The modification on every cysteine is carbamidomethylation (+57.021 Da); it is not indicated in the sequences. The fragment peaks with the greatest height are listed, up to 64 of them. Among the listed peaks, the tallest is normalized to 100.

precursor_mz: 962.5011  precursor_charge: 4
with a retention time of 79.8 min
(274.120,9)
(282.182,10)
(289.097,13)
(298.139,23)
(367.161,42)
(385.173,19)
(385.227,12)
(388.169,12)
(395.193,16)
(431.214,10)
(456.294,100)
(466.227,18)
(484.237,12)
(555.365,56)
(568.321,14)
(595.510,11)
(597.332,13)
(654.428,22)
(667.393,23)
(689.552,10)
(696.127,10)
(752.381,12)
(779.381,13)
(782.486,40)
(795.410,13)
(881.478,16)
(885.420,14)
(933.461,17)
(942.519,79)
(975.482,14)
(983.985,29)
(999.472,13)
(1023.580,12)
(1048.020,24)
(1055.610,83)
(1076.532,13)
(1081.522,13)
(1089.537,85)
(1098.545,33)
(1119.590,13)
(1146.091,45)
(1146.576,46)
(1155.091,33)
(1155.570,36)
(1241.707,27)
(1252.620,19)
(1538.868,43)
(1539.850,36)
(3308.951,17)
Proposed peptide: IGFIHVDVAANDVHTFETQTIPEASVICQVVPIAR
Match confidence: very high
Theoretical neutral mass: 3845.9774 Da
Explained intensity: 71%
Cleavages seen: 18 of 34
Ion assignments:
456.294 y(4)
555.365 y(5)
654.428 y(6)
782.486 y(7)
942.519 y(8)
1055.610 y(9)
1241.707 y(11)
568.321 b(5)
667.393 b(6)
881.478 b(8)
1023.580 b(10)
1252.620 b(12)
795.410 b(15)++
933.461 b(17)++
983.985 b(18)++
1048.020 b(19)++
1098.545 b(20)++
1155.091 b(21)++
1119.590 b(11)-H2O
975.482 b(18)-NH3++
1089.537 b(20)-H2O++
1146.091 b(21)-H2O++
1146.576 b(21)-NH3++
274.120 internal IC
282.182 internal PIA
289.097 internal CQ
298.139 internal PEA
385.173 internal PEAS

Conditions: Digestion was done with trypsin. Frag. method: HCD.